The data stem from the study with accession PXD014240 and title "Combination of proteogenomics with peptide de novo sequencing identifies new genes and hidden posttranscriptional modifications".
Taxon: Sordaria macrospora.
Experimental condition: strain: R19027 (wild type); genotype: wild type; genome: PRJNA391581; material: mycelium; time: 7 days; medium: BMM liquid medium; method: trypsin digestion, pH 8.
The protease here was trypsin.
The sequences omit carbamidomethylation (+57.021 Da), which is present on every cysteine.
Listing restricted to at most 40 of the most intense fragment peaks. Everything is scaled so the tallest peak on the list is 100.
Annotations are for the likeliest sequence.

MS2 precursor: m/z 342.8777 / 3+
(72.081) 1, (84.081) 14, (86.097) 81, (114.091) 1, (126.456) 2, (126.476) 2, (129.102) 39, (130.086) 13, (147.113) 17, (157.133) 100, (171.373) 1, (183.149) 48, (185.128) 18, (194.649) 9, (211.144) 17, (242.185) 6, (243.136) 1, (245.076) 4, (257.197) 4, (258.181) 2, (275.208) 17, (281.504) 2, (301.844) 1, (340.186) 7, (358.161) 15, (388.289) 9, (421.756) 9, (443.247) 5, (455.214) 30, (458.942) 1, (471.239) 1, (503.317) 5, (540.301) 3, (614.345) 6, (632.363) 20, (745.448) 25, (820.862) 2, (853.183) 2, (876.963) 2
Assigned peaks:
| m/z | ion |
|---|---|
| 84.081 | K-NH3 immonium |
| 86.097 | L/I immonium |
| 129.102 | y1-H2O+ |
| 130.086 | y1-NH3+ |
| 147.113 | y1+ |
| 157.133 | a2+ |
| 183.149 | internal IP-CO |
| 185.128 | b2+ |
| 194.649 | y3++ |
| 211.144 | internal IP |
| 242.185 | internal IK |
| 243.136 | internal LE |
| 245.076 | internal ED |
| 257.197 | y2-H2O+ |
| 258.181 | y2-NH3+ |
| 275.208 | y2+ |
| 281.504 | y7+++ |
| 340.186 | internal PLE |
| 358.161 | internal LED |
| 388.289 | y3+ |
| 421.756 | y7++ |
| 455.214 | internal PLED |
| 503.317 | y4+ |
| 614.345 | y5-H2O+ |
| 632.363 | y5+ |
| 745.448 | y6+ |
Suggested sequence: AIPLEDIKK (confidence 0.99)
PTMs: none; Chemical formula: C47H83N11O14; Mass error: -0.8 ppm; Intensity explained: 96%